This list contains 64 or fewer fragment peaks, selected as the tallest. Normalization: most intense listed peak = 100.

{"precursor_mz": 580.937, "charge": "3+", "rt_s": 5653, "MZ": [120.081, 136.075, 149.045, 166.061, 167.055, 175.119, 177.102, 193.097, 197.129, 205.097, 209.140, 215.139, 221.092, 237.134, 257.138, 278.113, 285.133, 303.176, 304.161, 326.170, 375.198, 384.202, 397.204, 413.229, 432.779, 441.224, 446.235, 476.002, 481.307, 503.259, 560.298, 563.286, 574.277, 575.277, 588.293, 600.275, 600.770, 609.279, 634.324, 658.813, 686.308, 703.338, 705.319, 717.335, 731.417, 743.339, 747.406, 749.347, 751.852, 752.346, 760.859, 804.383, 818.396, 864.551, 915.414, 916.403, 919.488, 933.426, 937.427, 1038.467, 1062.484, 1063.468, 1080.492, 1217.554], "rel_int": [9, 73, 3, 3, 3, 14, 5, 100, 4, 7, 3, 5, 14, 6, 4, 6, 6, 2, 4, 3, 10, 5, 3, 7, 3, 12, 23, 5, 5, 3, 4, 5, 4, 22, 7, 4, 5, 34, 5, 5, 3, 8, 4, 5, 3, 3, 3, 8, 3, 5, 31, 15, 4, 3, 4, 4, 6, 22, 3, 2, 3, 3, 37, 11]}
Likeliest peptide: GYGFVHFETQEAAER
Reliability: very strong
PTMs: none; Cleavages seen: 13 of 14; From protein: Polyadenylate-binding protein 1 (PABPC1, P11940); Protein's organism: Homo sapiens; Order taken from the database: G1-Y2
Identified fragments:
m/z 193.097: a2
m/z 136.075: immonium Y
m/z 1080.492: y9
m/z 609.279: y10^2
m/z 760.859: y13^2
m/z 446.235: y4
m/z 575.277: y5
m/z 933.426: y8
m/z 804.383: y7
m/z 221.092: b2
m/z 175.119: y1
m/z 441.224: internal GFVH
m/z 1217.554: y10
m/z 375.198: y3
m/z 120.081: immonium F
m/z 703.338: y6
m/z 205.097: internal GF
m/z 285.133: internal HF
m/z 237.134: internal VH
m/z 278.113: b3
m/z 384.202: internal FVH
m/z 600.770: y10-NH3^2
m/z 752.346: y13-NH3^2
m/z 658.813: y11^2
m/z 177.102: internal GF-CO
m/z 304.161: y2
m/z 915.414: y8-H2O
m/z 916.403: y8-NH3
m/z 257.138: internal HF-CO
m/z 600.275: y10-H2O^2
m/z 751.852: y13-H2O^2
m/z 209.140: internal VH-CO
m/z 1062.484: y9-H2O
m/z 937.427: b8
m/z 686.308: y6-NH3
m/z 1063.468: y9-NH3
m/z 1038.467: b9

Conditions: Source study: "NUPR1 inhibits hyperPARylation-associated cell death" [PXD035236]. The sample analysed here came from Homo sapiens. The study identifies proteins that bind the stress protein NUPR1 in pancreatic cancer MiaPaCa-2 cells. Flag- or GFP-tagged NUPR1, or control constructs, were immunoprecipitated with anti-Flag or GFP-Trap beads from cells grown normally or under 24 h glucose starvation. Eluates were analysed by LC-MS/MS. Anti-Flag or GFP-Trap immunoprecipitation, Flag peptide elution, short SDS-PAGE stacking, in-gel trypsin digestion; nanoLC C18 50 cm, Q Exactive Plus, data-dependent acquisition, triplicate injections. Conditions of this sample: strain: MiaPaCa-2; material: cell lysate immunoprecipitate; genotype: Flag-NUPR1 overexpression; treatment: glucose starvation; time: 24 h; extract: anti-Flag immunoprecipitation. Protein digestion was performed with trypsin. Acquisition: HCD on Q Exactive Plus.